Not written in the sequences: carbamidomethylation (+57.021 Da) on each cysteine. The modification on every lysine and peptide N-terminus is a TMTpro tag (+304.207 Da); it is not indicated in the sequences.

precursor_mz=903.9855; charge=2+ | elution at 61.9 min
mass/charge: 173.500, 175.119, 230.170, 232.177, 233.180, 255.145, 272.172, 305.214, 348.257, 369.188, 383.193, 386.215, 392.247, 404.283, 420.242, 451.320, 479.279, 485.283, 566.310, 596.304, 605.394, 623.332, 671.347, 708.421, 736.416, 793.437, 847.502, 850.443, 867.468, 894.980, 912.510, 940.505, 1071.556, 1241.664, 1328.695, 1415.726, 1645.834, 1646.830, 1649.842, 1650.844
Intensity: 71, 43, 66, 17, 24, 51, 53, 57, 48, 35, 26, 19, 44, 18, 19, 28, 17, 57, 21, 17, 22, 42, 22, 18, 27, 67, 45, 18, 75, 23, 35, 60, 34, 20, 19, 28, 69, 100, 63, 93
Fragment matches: 175.119 y(1), 255.145 y(2)-NH3, 272.172 y(2), 305.214 whole tag, 369.188 y(3)-NH3, 383.193 int PVGE, 386.215 y(3), 392.247 b(1), 479.279 b(2), 485.283 y(4), 566.310 b(3), 596.304 int PVGEVN, 623.332 b(4), 671.347 y(6), 708.421 a(5), 736.416 b(5), 793.437 b(6), 850.443 y(8)-NH3, 867.468 y(8), 894.980 p-H2O++, 912.510 a(7), 940.505 b(7), 1071.556 y(10), 1241.664 y(12), 1328.695 y(13), 1415.726 y(14)
Top hit: SSSGLGFPVGEVNPR [high]
PTMs: only the fixed ones; Molecular formula: C73[13C]7H128N20[15N]2O25; Mass error: -1.8 ppm; Explained intensity: 58%; From protein: Dendrin (Ddn, P50617); Taxon: Rattus norvegicus; Stretches of unproven order: P8-V9, G10-E11

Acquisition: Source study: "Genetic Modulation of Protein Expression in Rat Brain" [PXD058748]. Sampled organism(s): Rattus norvegicus. Sample details: material: whole brain. Proteolysis was carried out with trypsin. Mass spectrometer: Orbitrap Fusion. Fragmentation method: HCD.